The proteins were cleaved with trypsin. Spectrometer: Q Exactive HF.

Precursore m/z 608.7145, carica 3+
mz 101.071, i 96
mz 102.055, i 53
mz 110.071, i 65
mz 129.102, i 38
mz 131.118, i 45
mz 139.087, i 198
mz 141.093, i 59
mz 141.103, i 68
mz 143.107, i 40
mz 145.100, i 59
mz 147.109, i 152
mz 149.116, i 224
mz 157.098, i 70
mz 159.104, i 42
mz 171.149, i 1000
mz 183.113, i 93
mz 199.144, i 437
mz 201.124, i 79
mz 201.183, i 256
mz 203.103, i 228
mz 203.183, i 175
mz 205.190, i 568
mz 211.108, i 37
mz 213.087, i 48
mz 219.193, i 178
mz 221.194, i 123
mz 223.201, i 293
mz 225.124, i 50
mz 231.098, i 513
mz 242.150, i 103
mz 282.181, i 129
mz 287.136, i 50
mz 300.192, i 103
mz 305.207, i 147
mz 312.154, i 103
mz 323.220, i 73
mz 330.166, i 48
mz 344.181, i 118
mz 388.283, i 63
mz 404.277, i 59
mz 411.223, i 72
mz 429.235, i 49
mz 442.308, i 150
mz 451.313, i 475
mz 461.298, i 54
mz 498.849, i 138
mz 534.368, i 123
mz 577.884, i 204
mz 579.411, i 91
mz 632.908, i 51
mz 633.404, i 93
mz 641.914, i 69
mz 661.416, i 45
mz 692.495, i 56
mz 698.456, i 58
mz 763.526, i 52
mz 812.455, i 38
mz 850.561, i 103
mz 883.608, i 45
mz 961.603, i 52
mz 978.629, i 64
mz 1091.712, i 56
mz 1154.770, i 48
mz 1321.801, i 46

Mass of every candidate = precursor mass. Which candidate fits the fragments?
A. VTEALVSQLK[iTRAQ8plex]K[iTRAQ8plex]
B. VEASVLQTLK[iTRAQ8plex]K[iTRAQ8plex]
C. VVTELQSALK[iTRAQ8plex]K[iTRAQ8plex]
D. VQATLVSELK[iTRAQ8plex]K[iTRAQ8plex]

VVTELQSALK[iTRAQ8plex]K[iTRAQ8plex], choice C. Matches (b and y ions) = 6 for A, 4 for B, 12 for C and 4 for D.

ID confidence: high
Explained peaks:
| m/z | ion |
|---|---|
| 171.149 | a2 |
| 451.313 | y1 |
| 199.144 | b2 |
| 577.884 | y5^2+ |
| 442.308 | y2^2+ |
| 498.849 | y3^2+ |
| 282.181 | b3-H2O |
| 534.368 | y4^2+ |
| 344.181 | internal TEL |
| 300.192 | b3 |
| 312.154 | internal VTE-H2O |
| 101.071 | imm(Q) |
| 633.404 | y6-NH3^2+ |
| 411.223 | b4-H2O |
| 641.914 | y6^2+ |
| 698.456 | y7^2+ |
| 102.055 | imm(E) |
| 632.908 | y6-H2O^2+ |
| 429.235 | b4 |
| 330.166 | internal VTE |
| 1154.770 | y5 |
| 883.608 | y2 |